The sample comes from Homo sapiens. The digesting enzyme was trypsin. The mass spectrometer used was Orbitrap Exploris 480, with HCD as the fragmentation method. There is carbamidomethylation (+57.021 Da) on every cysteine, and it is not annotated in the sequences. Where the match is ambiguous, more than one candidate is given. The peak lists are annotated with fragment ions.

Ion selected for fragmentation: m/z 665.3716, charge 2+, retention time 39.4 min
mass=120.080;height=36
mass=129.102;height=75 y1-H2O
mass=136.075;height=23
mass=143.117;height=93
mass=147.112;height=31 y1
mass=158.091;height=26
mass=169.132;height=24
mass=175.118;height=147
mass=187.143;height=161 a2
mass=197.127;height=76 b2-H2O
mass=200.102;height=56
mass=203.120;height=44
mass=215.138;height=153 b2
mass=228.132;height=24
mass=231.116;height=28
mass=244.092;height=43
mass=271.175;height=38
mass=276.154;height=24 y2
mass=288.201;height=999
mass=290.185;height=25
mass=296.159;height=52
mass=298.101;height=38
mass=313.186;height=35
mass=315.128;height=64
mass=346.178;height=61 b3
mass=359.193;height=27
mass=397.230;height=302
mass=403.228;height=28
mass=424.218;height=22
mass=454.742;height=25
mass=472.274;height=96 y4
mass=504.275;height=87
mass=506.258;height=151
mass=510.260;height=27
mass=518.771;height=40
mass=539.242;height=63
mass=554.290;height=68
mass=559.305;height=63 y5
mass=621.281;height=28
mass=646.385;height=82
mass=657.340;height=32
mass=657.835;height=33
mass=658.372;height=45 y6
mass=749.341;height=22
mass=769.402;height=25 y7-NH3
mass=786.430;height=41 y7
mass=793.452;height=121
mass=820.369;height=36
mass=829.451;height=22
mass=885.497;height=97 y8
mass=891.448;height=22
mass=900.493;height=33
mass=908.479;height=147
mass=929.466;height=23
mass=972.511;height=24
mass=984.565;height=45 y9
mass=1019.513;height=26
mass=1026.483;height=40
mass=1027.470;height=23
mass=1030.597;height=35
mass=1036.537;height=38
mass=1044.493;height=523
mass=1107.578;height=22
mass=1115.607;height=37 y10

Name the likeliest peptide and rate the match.
TLMVVQVSPVEK - 99%

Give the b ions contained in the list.
b2 and b3.

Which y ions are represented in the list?
y1, y2, y4, y5, y6, y7, y8, y9 and y10.

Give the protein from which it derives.
Kinesin-like protein KIFC3 (KIFC3, Q9BVG8), residues 739 to 750.

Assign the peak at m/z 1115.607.
m/z 1115.607 is labelled y10, which refers to the last 10 residues (MVVQVSPVEK), charge 1+.